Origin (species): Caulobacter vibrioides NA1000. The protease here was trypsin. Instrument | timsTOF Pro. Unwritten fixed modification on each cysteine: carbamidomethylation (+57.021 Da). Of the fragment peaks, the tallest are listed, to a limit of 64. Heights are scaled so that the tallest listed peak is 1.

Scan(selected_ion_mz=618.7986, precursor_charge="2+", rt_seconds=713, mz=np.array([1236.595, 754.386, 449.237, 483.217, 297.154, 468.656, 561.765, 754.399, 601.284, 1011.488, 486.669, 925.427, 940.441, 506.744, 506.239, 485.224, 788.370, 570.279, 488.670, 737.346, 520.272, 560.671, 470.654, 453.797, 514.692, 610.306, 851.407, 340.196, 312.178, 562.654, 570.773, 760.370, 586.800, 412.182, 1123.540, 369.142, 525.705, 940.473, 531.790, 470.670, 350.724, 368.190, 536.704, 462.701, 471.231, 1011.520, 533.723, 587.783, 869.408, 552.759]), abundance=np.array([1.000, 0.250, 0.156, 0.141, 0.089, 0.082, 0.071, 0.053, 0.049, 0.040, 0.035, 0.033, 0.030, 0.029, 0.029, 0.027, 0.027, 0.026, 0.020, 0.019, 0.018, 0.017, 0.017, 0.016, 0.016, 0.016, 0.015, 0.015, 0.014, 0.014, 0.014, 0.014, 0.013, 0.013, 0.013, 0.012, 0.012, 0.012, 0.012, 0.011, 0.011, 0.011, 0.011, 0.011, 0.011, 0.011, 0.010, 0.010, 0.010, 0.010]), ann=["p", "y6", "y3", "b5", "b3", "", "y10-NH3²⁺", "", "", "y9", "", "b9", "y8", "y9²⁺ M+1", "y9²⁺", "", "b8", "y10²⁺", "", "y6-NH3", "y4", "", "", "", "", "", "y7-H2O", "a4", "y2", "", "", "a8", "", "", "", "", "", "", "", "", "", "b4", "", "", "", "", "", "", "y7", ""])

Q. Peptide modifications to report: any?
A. Nope.

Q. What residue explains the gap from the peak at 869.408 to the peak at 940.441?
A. The residue mass of alanine (A) is 71.037, which matches the gap of 71.033.

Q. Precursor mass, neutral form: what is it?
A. The expression (m/z − 1.00728) × 2 evaluates to 1235.583 Da.

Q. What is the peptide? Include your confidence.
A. {"PQAADPHAHHR": 0.99}

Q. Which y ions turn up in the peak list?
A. y2, y3, y4, y6, y7, y8, y9 and y10.